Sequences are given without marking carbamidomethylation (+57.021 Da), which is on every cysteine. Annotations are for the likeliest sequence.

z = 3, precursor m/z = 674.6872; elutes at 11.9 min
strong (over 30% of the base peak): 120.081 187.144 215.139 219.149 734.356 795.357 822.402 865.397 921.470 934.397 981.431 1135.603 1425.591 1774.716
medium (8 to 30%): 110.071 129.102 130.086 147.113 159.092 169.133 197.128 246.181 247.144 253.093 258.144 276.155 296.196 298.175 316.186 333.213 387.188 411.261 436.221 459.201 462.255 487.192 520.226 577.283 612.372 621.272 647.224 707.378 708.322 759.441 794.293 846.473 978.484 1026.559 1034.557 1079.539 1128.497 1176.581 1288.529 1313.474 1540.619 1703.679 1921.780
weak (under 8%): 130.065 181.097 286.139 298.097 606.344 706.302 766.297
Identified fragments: y1+ +K (147.113) | y2+ +E (276.155) | y4+ +DE (520.226) | y5+ +T (621.272) | y6+ +L (734.356) | y7+ +M (865.397) | y8+ +L (978.484) | y10+ +PT (1176.581) | b6+ (612.372) | b7+ +F (759.441) | b8+ +S (846.473) | y1-H2O+ (129.102) | y1-NH3+ (130.086) | y2-H2O+ (258.144) | y3-H2O+ (387.188) | b6-NH3++ (298.175) | b10-H2O+ (1026.559) | int(SPT) (286.139) | int(PVV) (296.196) | F immonium (120.081)
Peptide matches:
  STKPVVFSPTLMLTDEEK (99%)
Calculated monoisotopic mass: 2021.0391 Da
Mass error: +0.3 ppm
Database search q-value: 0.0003
Order taken from the database: S1-V6, P9-T10, D15-E16
Likely interfering peptide: VFAYDHCFWSMDESVK (3+), giving y2+ (246.181) | b2+ (247.144) | y3+ (333.213) | y4+ (462.255) | y5+ (577.283) | y6+ (708.322) | y7+ (795.357) | y8+ (981.431) | y9+ (1128.497) | y10+ (1288.529) | y11+ (1425.591) | y12+ (1540.619) | y13+ (1703.679) | y14+ (1774.716) | y15+ (1921.780)

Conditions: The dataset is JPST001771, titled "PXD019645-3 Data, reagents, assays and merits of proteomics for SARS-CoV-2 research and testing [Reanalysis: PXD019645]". Experimental condition: material: cells. Protease used: trypsin. Data were collected on Orbitrap Fusion Lumos.